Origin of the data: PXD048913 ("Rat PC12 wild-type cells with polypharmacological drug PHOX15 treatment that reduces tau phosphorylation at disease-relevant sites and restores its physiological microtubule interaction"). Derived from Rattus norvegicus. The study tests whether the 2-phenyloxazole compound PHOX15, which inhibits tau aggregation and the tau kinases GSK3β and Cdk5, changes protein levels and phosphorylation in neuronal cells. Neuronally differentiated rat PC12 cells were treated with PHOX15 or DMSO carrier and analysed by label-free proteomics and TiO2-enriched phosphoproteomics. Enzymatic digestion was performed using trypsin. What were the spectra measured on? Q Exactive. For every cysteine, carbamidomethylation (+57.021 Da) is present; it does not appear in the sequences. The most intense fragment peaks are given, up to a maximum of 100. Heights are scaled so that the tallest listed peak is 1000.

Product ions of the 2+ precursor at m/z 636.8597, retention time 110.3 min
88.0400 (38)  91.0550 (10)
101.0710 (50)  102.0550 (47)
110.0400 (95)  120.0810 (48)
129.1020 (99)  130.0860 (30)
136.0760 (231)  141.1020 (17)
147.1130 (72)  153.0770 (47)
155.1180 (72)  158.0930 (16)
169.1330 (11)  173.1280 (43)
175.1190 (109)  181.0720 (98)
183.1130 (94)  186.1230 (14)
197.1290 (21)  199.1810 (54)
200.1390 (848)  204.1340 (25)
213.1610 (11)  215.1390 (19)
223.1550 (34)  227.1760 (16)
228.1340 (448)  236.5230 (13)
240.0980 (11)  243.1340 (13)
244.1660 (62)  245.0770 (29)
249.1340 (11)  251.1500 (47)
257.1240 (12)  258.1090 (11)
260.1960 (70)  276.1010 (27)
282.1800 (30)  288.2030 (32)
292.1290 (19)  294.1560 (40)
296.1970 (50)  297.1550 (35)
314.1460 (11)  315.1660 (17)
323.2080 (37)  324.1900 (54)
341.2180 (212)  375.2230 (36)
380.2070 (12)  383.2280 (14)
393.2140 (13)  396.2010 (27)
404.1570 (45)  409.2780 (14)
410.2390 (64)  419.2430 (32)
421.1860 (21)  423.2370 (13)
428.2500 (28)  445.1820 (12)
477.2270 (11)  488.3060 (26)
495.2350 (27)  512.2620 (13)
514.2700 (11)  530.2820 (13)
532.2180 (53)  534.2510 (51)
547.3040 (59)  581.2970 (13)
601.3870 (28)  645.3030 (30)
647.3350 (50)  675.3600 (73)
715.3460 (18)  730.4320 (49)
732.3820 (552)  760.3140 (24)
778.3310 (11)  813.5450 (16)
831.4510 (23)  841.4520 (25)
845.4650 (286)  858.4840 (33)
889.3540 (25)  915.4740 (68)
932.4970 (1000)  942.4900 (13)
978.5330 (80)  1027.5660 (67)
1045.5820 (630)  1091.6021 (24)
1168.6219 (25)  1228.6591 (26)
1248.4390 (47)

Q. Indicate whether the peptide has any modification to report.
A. No reportable modification.

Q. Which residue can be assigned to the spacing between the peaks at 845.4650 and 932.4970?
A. Here the gap is 87.0320, a match for serine (S) with its residue mass of 87.0320.

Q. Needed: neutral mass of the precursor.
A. (m/z − 1.00728) × 2 = 1271.705 Da.

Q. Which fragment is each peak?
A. 175.1190 is y1+ | 288.2030 is y2+ | 419.2430 is y3+ | 547.3040 is y4+ | 675.3600 is y5+ | 732.3820 is y6+ | 845.4650 is y7+ | 423.2370 is y7++ | 932.4970 is y8+ | 1045.5820 is y9+ | 228.1340 is b2+ | 341.2180 is b3+ | 428.2500 is b4+ | 158.0930 is y1-NH3+ | 915.4740 is y8-NH3+ | 1027.5660 is y9-H2O+ | 323.2080 is b3-H2O+ | 324.1900 is b3-NH3+ | 410.2390 is b4-H2O+ | 200.1390 is a2+ | 199.1810 is int. LL-CO | 227.1760 is int. LL | 257.1240 is int. QQ | 314.1460 is int. GQQ | 101.0710 is immonium Q

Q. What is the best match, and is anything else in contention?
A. NLLSLGQQMLR, probability 99%

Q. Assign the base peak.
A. That peak, m/z 932.4970, is y8+: the last 8 residues (SLGQQMLR), charge 1+.

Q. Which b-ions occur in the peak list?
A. b2, b3 and b4.

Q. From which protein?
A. High affinity cationic amino acid transporter 1 (Slc7a1, P30823), residues 5 to 15.

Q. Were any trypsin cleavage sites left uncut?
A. No.